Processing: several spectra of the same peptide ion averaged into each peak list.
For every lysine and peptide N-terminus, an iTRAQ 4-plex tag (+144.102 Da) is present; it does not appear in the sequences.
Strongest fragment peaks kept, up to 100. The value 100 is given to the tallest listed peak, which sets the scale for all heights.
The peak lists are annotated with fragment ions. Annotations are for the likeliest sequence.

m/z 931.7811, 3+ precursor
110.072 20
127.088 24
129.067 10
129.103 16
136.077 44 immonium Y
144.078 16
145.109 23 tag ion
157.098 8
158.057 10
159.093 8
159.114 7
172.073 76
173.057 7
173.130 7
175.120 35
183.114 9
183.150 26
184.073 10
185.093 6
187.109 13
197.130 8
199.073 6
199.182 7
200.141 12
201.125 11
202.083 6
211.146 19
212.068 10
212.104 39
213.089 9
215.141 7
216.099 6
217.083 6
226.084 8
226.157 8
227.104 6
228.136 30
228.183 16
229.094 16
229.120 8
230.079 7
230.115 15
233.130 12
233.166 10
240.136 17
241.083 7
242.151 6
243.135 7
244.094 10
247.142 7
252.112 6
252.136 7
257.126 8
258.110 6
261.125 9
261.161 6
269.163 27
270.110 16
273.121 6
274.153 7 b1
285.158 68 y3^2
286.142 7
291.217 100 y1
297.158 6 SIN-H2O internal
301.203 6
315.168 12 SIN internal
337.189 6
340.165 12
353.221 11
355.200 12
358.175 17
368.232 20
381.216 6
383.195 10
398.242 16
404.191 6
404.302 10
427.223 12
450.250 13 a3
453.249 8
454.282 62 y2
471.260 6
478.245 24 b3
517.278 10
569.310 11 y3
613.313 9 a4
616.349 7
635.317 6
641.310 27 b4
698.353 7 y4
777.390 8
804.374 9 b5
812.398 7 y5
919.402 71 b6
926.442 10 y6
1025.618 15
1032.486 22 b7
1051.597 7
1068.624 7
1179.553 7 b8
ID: EGFYYDIFLNNFSINNEDYK (prob. 99%)
Formula: C125[13C]6H181N27[15N]2O39 | Theoretical neutral mass: 2792.3213 Da | Bonds covered: 13 of 19

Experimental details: The sample was taken from Plasmodium falciparum. Ions fragmented via HCD.